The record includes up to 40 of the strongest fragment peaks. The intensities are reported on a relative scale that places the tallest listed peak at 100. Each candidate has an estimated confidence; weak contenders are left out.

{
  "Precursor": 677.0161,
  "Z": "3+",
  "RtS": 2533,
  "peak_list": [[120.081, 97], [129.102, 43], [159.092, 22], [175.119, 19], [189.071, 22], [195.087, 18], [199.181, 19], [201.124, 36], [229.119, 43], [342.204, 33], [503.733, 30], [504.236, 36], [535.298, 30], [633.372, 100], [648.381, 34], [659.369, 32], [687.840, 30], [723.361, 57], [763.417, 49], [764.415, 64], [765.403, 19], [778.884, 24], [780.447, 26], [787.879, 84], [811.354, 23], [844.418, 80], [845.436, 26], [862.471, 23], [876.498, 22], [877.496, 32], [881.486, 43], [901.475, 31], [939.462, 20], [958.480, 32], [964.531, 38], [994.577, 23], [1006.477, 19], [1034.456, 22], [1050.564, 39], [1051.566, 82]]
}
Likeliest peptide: LDILEAAGGLHKFMGWDR - 99%
Calculated monoisotopic mass: 2028.0251 Da
Mass error: +0.7 ppm
Cleavages seen: 9 of 17
Observed mass: 2028.026 Da
Order not fixed by the main ion series: A7-H11, F13-D17
Ion assignments: 120.08 -> imm. F, 787.88 -> y14²⁺, 844.42 -> y15²⁺, 723.36 -> y13²⁺, 229.12 -> b2, 201.12 -> a2, 342.20 -> b3, 958.48 -> y17²⁺, 687.84 -> y12²⁺, 778.88 -> y14-H2O²⁺, 811.35 -> y6, 159.09 -> imm. W, 189.07 -> internal-MG, 939.46 -> y7, 175.12 -> y1, 765.40 -> b8-H2O

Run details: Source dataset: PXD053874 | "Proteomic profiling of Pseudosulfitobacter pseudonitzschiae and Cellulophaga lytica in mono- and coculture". The study's record names Cellulophaga lytica and Pseudosulfitobacter pseudonitzschiae. Recorded for this sample: material: cells from agar colonies; medium: RMAR agar (1.2% agar). The peptides come from proteins digested with trypsin. The mass spectrometer used was Orbitrap Exploris 480, with HCD as the fragmentation method.